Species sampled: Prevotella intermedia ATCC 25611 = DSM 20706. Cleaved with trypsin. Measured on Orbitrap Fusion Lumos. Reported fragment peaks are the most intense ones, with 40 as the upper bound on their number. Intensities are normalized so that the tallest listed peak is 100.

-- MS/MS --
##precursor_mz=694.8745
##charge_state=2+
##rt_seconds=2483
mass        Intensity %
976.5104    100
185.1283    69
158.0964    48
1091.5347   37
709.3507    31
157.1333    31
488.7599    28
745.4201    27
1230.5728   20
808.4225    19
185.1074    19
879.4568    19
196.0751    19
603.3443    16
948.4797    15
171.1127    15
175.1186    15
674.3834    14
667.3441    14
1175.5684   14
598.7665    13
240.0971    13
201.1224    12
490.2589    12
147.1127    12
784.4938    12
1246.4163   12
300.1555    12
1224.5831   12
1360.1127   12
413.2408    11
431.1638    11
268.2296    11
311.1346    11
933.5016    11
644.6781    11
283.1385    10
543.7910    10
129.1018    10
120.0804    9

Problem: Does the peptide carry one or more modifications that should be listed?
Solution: No, none.

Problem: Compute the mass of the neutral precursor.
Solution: Applying (m/z − 1.00728) × 2 yields 1387.734 Da.

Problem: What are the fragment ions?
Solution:
mz,ion
129.10,y1-18
147.11,y1
157.13,a2
171.11,int(AV)
185.13,b2
300.16,int(AID)
413.24,b4
488.76,y9^2
709.35,y6
808.42,y7
879.46,y8
976.51,y9
1091.53,y10

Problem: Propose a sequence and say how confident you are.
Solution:
#1 IAIDPAVGLNDYK | 0.99

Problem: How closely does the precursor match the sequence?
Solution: The theoretical value, m/z 694.8746, yields a relative error of -0.2 ppm.

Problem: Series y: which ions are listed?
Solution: y1, y6, y7, y8, y9 and y10.

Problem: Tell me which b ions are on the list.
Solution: b2 and b4.

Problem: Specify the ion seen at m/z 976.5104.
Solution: The m/z 976.5104 peak is y9, meaning the last 9 residues (PAVGLNDYK), charge 1+.